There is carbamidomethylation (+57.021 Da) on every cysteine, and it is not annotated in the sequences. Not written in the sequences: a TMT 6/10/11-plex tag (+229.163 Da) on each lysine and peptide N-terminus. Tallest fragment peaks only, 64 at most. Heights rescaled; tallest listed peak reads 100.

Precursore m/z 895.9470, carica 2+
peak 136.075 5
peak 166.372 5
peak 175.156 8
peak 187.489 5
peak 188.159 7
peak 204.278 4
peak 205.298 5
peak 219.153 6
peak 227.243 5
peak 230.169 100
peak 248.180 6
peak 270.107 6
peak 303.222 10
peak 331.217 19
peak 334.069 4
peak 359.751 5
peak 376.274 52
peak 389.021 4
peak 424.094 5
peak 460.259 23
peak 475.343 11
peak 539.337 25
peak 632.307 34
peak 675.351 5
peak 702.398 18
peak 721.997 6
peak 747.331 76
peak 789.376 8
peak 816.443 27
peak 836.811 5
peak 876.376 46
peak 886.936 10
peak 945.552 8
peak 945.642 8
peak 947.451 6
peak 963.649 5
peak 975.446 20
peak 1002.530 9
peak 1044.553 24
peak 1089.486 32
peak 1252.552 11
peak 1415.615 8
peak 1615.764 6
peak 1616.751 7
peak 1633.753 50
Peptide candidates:
* TEGDDEVNYYK - 0.99
Formula: C73[13C]8H121N15[15N]2O28
Precursor error: +1.0 ppm
Backbone bonds with an ion: 9 of 10
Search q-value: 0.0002
Precursor neutral mass: 1789.879 Da
Stretches of unproven order: G3-D4
Fragment matches: immonium Y 136.075 | intact tag 230.169 | a1 303.222 | b1 331.217 | y1 376.274 | b2 460.259 | y2 539.337 | b4 632.307 | y3 702.398 | b5 747.331 | y4 816.443 | b6 876.376 | parent-H2O 2+ 886.936 | a7 947.451 | b7 975.446 | y6 1044.553 | b8 1089.486 | b9 1252.552 | b10 1415.615

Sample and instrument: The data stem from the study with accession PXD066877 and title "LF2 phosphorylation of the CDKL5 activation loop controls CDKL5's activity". Sample origin: Chlamydomonas reinhardtii. Experimental condition: method: TMT 6-plex, Q Exactive Plus. Proteins were subjected to digestion with trypsin. Note that fragmentation was by HCD.